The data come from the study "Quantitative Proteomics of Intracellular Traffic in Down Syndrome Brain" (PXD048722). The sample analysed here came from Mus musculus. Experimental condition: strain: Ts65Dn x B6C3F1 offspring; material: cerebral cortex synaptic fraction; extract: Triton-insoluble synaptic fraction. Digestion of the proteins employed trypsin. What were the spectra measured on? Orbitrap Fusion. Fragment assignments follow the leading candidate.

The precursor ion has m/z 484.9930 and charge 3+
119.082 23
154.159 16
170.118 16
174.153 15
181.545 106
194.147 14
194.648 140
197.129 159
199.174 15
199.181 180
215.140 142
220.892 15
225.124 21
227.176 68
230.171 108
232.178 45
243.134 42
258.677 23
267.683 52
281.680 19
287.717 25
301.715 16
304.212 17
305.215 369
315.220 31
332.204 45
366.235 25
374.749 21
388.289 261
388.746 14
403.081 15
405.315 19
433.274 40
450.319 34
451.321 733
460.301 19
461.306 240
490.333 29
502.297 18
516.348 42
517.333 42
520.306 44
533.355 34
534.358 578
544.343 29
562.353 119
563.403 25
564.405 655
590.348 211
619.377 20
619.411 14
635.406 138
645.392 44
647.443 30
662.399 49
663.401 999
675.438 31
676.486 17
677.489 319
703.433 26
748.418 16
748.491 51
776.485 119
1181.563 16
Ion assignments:
mz,ion
451.321,y1
564.405,y2
677.489,y3
534.358,b2
267.683,b2(2+)
663.401,b3
332.204,b3(2+)
776.485,b4
388.746,b4(2+)
516.348,b2-18
517.333,b2-17
258.677,b2-18(2+)
645.392,b3-18
635.406,a3
748.491,a4
199.181,internal IL-28
215.140,internal EI-28
225.124,internal EI-18
227.176,internal IL
243.134,internal EI
544.343,internal K(+304.21)E-18
562.353,internal K(+304.21)E
675.438,internal K(+304.21)EI
305.215,tag ion
Rank 1: TK(+304.21)EILLK(+304.21) [fairly confident] or TK(+304.21)ELLLK(+304.21) [doubtful]
These differ only by I and L, which have the same mass.
PTMs: a TMTpro tag on K2 and a TMTpro tag on K7
Monoisotopic mass: 1451.9572 Da
Backbone bonds with an ion: 5 of 6
Measured neutral mass: 1451.957 Da
Residues whose order the peaks leave open: T1-K2